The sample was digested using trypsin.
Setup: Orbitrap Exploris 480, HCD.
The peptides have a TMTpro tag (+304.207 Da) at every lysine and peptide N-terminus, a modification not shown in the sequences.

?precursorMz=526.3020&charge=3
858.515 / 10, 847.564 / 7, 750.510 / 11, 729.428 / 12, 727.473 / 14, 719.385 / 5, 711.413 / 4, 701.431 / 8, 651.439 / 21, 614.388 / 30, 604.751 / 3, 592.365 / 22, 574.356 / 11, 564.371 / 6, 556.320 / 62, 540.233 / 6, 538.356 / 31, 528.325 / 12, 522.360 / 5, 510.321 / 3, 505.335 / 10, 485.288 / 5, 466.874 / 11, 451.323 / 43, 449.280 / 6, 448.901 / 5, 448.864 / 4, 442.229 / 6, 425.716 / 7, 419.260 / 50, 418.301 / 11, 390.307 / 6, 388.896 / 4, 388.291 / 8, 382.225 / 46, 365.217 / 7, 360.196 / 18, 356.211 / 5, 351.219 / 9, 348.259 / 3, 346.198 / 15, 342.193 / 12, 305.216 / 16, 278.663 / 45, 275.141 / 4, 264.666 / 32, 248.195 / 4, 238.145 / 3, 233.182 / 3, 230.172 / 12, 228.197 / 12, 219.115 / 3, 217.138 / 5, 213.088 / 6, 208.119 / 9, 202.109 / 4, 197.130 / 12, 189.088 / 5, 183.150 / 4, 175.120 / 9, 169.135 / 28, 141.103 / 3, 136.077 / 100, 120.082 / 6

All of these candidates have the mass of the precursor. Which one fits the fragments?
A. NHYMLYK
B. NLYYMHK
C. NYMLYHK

Final answer: A, NHYMLYK. Matched b and y ions by option: 10 for A, 2 for B and 2 for C.

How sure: almost certain
Peaks accounted for: 136.077: imm(Y), 278.663: b2^2, 305.216: tag ion, 360.196: b3^2, 419.260: b1, 425.716: b4^2, 451.323: y1, 528.325: a2, 556.320: b2, 614.388: y2, 719.385: b3, 727.473: y3, 858.515: y4
Probably co-isolated: LSSHPVLSK, charge 3, m/z 526.00; its peaks: 505.335: b2, 538.356: y2, 592.365: b3, 651.439: y3, 729.428: b4, 750.510: y4, 847.564: y5